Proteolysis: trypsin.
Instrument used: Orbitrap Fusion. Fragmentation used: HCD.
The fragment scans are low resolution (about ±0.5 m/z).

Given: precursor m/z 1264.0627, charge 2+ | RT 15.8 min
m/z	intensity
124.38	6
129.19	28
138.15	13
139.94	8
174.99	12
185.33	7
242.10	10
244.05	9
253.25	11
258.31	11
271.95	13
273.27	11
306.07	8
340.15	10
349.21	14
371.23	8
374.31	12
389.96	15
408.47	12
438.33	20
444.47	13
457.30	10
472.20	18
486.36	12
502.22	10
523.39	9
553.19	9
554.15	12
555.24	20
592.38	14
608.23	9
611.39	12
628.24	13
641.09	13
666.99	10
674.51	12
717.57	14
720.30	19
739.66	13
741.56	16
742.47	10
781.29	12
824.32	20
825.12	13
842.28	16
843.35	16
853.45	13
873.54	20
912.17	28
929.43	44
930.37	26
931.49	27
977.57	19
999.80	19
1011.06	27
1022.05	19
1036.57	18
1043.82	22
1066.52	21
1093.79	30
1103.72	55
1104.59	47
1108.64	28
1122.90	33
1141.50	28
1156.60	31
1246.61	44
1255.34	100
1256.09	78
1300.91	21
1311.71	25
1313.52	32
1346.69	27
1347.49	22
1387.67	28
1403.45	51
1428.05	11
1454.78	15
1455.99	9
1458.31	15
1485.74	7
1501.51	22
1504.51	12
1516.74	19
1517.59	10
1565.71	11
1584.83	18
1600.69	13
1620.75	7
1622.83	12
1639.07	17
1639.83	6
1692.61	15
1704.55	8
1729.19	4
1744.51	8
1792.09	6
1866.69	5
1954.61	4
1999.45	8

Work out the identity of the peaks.
174.99: y1 +R
349.21: y3 +SS
553.19: y5 +GF
741.56: y7 +TS
842.28: y8 +T
929.43: y9 +S
1156.60: y11 +NI
1501.51: y14 +DDD
1954.61: y18
371.23: b3 +EIK
486.36: b4 +D
674.51: b6 +ST
1141.50: b10
1485.74: b13 +DDN
244.05: y2-H2O
824.32: y8-H2O
1620.75: y15-H2O
555.24: b5-H2O
1255.34: parent-H2O^2+
825.12: y8-H2O isotope
930.37: y9 isotope

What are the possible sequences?
EIKDSTSQHDDDNISTTSGFSSR [firm, 99%]

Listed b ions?
b3, b4, b6, b10 and b13.

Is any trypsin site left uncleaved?
Yes, 1: after K3.